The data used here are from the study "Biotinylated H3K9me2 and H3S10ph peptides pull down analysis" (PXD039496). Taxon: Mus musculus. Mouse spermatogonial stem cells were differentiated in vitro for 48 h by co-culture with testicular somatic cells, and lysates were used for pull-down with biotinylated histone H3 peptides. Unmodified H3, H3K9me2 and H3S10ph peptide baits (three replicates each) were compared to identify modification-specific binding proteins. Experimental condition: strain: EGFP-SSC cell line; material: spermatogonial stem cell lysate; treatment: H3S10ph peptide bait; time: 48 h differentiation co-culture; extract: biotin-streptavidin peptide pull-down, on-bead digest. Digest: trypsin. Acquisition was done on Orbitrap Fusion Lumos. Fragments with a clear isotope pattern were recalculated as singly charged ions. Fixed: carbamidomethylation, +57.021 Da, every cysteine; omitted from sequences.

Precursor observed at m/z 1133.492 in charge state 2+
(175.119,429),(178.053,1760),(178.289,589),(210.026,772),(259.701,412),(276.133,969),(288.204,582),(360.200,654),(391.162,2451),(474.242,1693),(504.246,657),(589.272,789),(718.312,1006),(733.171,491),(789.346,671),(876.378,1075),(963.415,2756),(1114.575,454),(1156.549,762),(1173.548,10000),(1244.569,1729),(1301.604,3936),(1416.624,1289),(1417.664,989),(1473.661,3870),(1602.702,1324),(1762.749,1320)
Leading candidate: FQDLCEGN(deam)GAPLSSAEDNGQR, 0.99
Formula: C91H140N28O38S
Intensity explained: 84%
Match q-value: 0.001
Residues the ladder does not order: F1-Q2, P11-L12, G19-Q20
Marked peaks:
- y1, 175.119
- y3, 360.200
- y4, 474.242
- y5, 589.272
- y6, 718.312
- y7, 789.346
- y8, 876.378
- y9, 963.415
- y11, 1173.548
- y12, 1244.569
- y13, 1301.604
- y14, 1416.624
- y15, 1473.661
- y16, 1602.702
- y17, 1762.749
- b2, 276.133
- b3, 391.162
- b4, 504.246